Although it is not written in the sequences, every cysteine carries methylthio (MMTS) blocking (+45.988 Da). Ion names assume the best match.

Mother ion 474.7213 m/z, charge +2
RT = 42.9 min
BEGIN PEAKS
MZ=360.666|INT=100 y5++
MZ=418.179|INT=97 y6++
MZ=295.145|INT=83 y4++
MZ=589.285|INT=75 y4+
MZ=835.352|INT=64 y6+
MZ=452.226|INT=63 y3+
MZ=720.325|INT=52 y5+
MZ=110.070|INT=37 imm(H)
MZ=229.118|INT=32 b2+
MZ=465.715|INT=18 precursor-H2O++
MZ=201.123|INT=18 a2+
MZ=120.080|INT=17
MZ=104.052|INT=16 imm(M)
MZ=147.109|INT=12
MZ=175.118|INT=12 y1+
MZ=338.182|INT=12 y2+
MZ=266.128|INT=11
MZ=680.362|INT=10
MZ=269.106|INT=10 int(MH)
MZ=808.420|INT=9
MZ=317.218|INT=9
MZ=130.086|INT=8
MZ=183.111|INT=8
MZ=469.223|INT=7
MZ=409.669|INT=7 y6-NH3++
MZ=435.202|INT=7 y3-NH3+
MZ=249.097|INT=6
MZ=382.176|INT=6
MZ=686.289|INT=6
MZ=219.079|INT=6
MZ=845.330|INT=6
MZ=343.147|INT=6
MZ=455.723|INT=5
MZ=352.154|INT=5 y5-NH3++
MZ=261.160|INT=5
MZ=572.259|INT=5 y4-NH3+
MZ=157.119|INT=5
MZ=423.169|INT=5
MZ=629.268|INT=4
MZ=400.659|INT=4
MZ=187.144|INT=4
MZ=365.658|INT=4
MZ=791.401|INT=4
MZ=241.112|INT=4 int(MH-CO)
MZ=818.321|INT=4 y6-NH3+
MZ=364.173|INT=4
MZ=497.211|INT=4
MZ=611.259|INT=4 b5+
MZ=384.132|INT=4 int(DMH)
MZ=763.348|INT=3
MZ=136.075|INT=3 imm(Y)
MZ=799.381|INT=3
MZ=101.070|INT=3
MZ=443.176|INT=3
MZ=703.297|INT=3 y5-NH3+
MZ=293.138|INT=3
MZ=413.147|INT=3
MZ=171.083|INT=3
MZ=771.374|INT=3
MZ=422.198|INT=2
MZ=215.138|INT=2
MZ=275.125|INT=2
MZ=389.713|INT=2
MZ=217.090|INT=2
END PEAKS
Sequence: LDMHNYR
Confidence in the match: very high
Formula: C40H61N13O12S | Calculated mass: 947.4283 Da | Precursor mass error: -0.3 ppm | Matched intensity: 78% | Precursor neutral mass: 947.428 Da

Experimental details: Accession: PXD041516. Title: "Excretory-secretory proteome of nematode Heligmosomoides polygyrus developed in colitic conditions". The material is from Heligmosomoides polygyrus bakeri. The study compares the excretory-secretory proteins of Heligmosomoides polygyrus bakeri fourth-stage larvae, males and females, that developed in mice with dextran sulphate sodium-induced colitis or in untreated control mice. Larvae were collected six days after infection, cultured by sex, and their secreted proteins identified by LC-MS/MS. The sample: material: excretory-secretory products; time: L4 stage (6 days post infection). Enzyme used for proteolysis: trypsin. MS used: LTQ Orbitrap Elite.